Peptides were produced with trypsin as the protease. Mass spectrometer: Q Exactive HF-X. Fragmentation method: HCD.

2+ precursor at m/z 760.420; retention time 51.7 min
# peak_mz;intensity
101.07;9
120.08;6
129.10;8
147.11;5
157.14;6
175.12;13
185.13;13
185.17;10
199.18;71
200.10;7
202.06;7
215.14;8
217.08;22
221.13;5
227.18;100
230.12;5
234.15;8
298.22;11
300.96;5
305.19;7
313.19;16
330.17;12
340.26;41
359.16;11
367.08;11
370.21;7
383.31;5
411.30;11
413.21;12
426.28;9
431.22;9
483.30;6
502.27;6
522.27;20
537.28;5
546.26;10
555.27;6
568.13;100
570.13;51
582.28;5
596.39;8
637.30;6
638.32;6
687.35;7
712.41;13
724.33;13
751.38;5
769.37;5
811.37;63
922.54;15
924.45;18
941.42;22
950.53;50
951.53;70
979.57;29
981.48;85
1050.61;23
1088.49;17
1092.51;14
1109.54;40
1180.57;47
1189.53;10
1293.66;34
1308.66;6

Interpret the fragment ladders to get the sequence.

Precursor (2+) at m/z 760.420: neutral mass 1518.825 Da.

From a start of water plus a proton (19.018), the y ions read from the C-terminal end:
y1 175.12: +156.10 = R
y 522.27: +347.15 = a gap, not read here
y 637.30: +115.03 = D
y 724.33: +87.03 = S
y 811.37: +87.04 = S
y 924.45: +113.08 = L/I
y 981.48: +57.03 = G
y 1109.54: +128.06 = Q
y 1180.57: +71.03 = A
y 1293.66: +113.09 = L/I
From the end of the y ladder to the whole peptide (MH+): 226.17 = maybe L/I + L/I

b fragments, read from the N-terminus, starting with one proton (1.007):
b2 227.18: +226.17 = maybe L/I + L/I
b3 340.26: +113.08 = L/I
b4 411.30: +71.04 = A
b6 596.39: +185.09 = a gap that could be A + N, or G + Q

Putting the steps together: (226.17 Da)LAQGLSSD(347.15 Da)R. This is not a full sequence. L stands for leucine or isoleucine, which have the same mass.

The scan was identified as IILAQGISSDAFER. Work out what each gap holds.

II weighs 226.168, for the gap of 226.17.
AFE weighs 347.148, for the gap of 347.15.
Peptide mass: 1518.804 Da (calculated).

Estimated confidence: 99%
Labelled peaks:
  175.12 y1+
  522.27 y4+
  637.30 y5+
  724.33 y6+
  811.37 y7+
  924.45 y8+
  981.48 y9+
  1109.54 y10+
  555.27 y10++
  1180.57 y11+
  1293.66 y12+
  227.18 b2+
  340.26 b3+
  411.30 b4+
  596.39 b6+
  1092.51 y10-NH3+
  546.26 y10-H2O++
  638.32 y12-H2O++
  199.18 a2+
  383.31 a4+
  157.14 internal LA-CO
  185.13 internal LA
  200.10 internal AQ
  298.22 internal ILA
  313.19 internal LAQ
  370.21 internal LAQG
  426.28 internal ILAQ
  101.07 imm(Q)
  120.08 imm(F)
Apparently also in the isolation window: TDLTFGDMTTMASK/2 at m/z 759.86, with y1+ 147.11, b2+ 217.08, y2+ 234.15, y3+ 305.19, b3+ 330.17, b4+ 431.22, y5+ 537.28, y7+ 769.37, y9+ 941.42, y10+ 1088.49, y11+ 1189.53